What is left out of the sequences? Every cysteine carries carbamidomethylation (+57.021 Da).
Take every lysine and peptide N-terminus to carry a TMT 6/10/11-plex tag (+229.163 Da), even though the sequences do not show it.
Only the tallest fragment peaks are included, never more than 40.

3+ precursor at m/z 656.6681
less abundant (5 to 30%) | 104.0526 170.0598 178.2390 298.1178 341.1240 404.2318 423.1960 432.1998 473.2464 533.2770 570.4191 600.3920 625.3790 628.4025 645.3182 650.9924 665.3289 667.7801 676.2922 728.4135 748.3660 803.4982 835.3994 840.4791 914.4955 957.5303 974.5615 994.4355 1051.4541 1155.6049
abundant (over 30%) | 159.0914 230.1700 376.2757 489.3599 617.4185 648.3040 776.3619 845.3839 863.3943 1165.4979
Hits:
#1 SSEDQSMGNWQIK (99%)
Mods: only the fixed ones
Mass error: +0.0 ppm
Share of listed intensity explained: 79%
Bonds covered: 11 of 12
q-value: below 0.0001
Protein: Lamin A/C (LMNA, A0ABI7X951)
Protein positions: 458-470
Organism: Felis catus
Peak identities:
immonium M	104.0526
immonium W	159.0914
whole tag	230.1700
y1	376.2757
b2	404.2318
y2	489.3599
b3	533.2770
y3-NH3	600.3920
y3	617.4185
b4	648.3040
p-NH3+++	650.9924
a5	748.3660
b5	776.3619
y4	803.4982
a6	835.3994
b6-H2O	845.3839
b6	863.3943
y6-NH3	957.5303
y6	974.5615
b7	994.4355
b8	1051.4541
b9	1165.4979

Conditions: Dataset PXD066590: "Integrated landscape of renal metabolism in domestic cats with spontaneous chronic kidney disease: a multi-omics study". The sample analysed here came from Felis catus. Sample conditions: material: kidney medulla. The proteins underwent trypsin digestion. Instrument: Orbitrap Fusion Lumos.